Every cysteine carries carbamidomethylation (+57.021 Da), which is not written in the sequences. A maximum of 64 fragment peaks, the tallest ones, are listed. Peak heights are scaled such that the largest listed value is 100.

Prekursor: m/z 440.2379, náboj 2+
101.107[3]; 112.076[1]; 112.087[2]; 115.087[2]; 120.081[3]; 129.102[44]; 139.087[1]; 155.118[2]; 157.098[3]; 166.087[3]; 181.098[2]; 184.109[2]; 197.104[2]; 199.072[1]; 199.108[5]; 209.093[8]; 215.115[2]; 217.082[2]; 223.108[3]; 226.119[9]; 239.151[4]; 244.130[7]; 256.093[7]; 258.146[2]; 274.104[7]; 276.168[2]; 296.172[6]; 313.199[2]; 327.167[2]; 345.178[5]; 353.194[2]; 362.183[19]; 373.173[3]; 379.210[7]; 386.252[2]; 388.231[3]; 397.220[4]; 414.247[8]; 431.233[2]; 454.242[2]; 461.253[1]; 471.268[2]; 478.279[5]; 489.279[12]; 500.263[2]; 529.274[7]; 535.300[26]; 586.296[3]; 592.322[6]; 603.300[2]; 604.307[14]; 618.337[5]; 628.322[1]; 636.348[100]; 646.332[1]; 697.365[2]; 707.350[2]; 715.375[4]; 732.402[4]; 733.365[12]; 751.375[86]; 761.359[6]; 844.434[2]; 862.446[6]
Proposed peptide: KDTGVRGF
Assignment confidence: 99%
Chemical formula: C38H62N12O12
Calculated mass: 878.4610 Da
Precursor mass error: +0.3 ppm
Explained intensity: 75%
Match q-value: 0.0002
From protein: Mitochondrial ornithine transporter 1 (CELE_T10F2.2, Q10050)
Position in protein: 168-175
Precursor neutral mass: 878.461 Da
Assigned peaks:
166.087  y1
223.108  y2
379.210  y3
478.279  y4
535.300  y5
636.348  y6
751.375  y7
244.130  b2
345.178  b3
362.183  y3-NH3
461.253  y4-NH3
618.337  y6-H2O
733.365  y7-H2O
226.119  b2-H2O
327.167  b3-H2O
697.365  b7-NH3
101.107  a1
431.233  p-H2O++
129.102  internal GV-CO
157.098  internal GV
199.072  internal DT-H2O
217.082  internal DT
256.093  internal DTG-H2O
258.146  internal TGV
274.104  internal DTG
313.199  internal GVR
373.173  internal DTGV
414.247  internal TGVR
112.087  imm(R-NH3)
120.081  imm(F)

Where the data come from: Biological source: Caenorhabditis elegans. Sample details: strain: syp-4::ha(ie29); gfp::cosa-1(meIs8); genotype: HA-tagged SYP-4, GFP-tagged COSA-1; material: meiotic nuclei from germline; time: young adult (48 hours after L1); medium: peptone-enriched nematode growth medium with E. coli OP50; treatment: bait: anti-HA antibody (SYP-4::HA); extract: anti-HA immunoprecipitation, in-gel digestion. For digestion, chymotrypsin was used.